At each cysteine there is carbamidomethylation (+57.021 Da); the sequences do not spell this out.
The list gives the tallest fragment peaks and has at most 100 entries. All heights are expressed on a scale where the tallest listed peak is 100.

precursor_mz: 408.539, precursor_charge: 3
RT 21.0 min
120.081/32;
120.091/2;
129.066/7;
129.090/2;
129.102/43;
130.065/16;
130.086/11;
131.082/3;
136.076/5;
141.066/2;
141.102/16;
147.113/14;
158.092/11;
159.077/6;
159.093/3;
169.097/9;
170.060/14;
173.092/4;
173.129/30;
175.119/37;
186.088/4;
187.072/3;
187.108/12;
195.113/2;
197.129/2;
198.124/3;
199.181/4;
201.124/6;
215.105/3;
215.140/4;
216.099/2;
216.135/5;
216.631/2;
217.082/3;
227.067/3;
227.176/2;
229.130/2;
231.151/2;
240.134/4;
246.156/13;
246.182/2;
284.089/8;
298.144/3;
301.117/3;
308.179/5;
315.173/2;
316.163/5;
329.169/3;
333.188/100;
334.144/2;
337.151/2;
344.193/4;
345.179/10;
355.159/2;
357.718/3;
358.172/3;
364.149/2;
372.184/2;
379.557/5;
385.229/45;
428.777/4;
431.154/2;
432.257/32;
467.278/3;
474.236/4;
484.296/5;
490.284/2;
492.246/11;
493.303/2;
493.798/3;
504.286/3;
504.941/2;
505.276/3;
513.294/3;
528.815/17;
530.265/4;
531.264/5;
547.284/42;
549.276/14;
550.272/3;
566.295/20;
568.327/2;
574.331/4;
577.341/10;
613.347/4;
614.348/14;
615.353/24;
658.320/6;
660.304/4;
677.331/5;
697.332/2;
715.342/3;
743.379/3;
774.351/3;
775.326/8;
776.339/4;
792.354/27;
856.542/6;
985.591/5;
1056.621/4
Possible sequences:
#1 KSQ[+0.9840]FGQDVSAR: very high
Modified residues: deamidation on Q3; Calculated monoisotopic mass: 1222.5942 Da; Backbone bonds with an ion: 8 of 10; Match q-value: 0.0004; Neutral mass: 1222.595 Da; Residues the ladder does not order: K1-S2, G5-Q6
Identified fragments: 175.12 y1, 246.16 y2, 333.19 y3, 432.26 y4, 216.63 y4++, 547.28 y5, 216.14 b2, 345.18 b3, 173.09 b3++, 492.25 b4, 677.33 b6, 792.35 b7, 158.09 y1-NH3, 229.13 y2-NH3, 316.16 y3-NH3, 658.32 y6-NH3, 329.17 y6-H2O++, 715.34 y7-NH3, 358.17 y7-NH3++, 198.12 b2-H2O, 474.24 b4-H2O, 660.30 b6-NH3, 775.33 b7-NH3, 131.08 SA-CO internal, 141.07 SA-H2O internal, 159.08 SA internal, 169.10 VS-H2O internal, 186.09 GQ internal, 187.11 VS internal, 215.11 DV internal, 217.08 SQ[+0.9840] internal, 301.12 GQD internal, 364.15 SQ[+0.9840]F internal, 120.08 imm. F

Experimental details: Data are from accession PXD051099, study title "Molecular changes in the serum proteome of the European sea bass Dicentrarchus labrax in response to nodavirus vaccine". Taxonomy: Dicentrarchus labrax. Sample details: material: blood serum. The protease used was trypsin. Spectrometer: Orbitrap Exploris 480.